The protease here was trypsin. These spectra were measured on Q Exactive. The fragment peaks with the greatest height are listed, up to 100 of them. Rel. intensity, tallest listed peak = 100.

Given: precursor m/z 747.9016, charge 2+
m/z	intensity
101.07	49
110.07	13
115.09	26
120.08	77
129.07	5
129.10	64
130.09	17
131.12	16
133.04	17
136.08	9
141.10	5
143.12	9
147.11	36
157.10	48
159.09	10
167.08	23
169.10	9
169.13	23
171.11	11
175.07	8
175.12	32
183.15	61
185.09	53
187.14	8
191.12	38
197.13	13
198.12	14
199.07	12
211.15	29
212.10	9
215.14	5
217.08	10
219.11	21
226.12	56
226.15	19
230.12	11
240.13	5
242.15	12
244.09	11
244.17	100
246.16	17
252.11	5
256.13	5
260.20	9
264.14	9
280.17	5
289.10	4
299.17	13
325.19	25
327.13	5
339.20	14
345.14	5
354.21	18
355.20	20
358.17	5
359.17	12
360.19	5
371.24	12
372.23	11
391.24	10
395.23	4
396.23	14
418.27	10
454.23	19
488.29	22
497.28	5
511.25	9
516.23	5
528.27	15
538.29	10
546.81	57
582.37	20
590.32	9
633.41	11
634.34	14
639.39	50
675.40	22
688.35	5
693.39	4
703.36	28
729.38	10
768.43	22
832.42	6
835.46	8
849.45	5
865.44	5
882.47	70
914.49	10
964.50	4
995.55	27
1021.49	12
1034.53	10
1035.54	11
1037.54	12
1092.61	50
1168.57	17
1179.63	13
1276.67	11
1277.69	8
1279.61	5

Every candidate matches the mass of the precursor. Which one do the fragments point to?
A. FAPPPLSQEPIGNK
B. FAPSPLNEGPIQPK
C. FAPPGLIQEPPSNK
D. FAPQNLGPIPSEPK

B: FAPSPLNEGPIQPK.

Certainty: 0.99
Peak assignments: {"y2": 244.17, "imm F": 120.08, "y8": 882.47, "y1-H2O": 129.10, "y10^2+": 546.81, "y6": 639.39, "y10": 1092.61, "imm Q": 101.07, "a2": 191.12, "y1": 147.11, "y9": 995.55, "PLN internal": 325.19, "y7": 768.43, "b2": 219.11, "y3-NH3": 355.20, "y5": 582.37, "y2-H2O": 226.15, "PLNE internal": 454.23, "y3-H2O": 354.21, "y1-NH3": 130.09, "PIQ internal": 339.20, "GPIQ internal": 396.23, "y11": 1179.63, "y10-NH3^2+": 538.29, "PLNEG internal": 511.25, "y11^2+": 590.32, "y8-NH3": 865.44, "APS internal": 256.13, "PSPL internal": 395.23}